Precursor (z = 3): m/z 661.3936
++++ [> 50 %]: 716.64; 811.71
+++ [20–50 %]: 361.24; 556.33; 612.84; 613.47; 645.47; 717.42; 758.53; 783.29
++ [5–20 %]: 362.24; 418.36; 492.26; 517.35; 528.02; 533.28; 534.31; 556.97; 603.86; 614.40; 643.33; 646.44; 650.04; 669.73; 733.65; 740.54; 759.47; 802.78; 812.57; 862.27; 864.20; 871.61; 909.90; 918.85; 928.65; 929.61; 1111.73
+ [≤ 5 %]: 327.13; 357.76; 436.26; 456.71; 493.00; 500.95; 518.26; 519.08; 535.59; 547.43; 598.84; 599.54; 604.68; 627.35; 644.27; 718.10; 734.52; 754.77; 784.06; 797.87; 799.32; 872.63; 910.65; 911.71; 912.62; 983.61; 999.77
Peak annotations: 361.24 -> y(3) +TLK, 418.36 -> y(4) +G, 517.35 -> y(5) +V, 645.47 -> y(6) +Q, 758.53 -> y(7) +I, 871.61 -> y(8) +L, 928.65 -> y(9) +G, 999.77 -> y(10) +A, 643.33 -> y(13) 2+ +TLA, 864.20 -> y(18) 2+, 627.35 -> b(7), 912.62 -> b(10) +ATL, 983.61 -> b(11) +A, 528.02 -> b(12) 2+ +A, 1111.73 -> b(13) +G, 556.33 -> b(13) 2+, 612.84 -> b(14) 2+ +L, 783.29 -> b(17) 2+ +IQV, 811.71 -> b(18) 2+ +G, 740.54 -> y(7)-H2O, 910.65 -> y(9)-H2O, 603.86 -> b(14)-H2O 2+, 733.65 -> b(16) 2+ or y(15)-H2O 2+, 362.24 -> y(3) isotope, 518.26 -> y(5) isotope, 646.44 -> y(6) isotope, 759.47 -> y(7) isotope, 872.63 -> y(8) isotope, 929.61 -> y(9) isotope
Possible identities: {"AALADGKATLAAGLIQVGTLK": "99%"}
Modified residues: none
Calculated monoisotopic mass: 1981.1572 Da
Mass error: +0.9 ppm
Explained intensity: 54%
Backbone bonds with an ion: 12 of 20
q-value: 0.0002
Observed mass: 1981.159 Da
Stretches of unproven order: A1-L3, A4-K7, T9-L10, T19-K21

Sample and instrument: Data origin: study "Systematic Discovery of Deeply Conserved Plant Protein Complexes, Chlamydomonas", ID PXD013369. The sample was sourced from Chlamydomonas reinhardtii. The proteins had been digested by trypsin. Expect fragment mass errors of up to 0.5 m/z.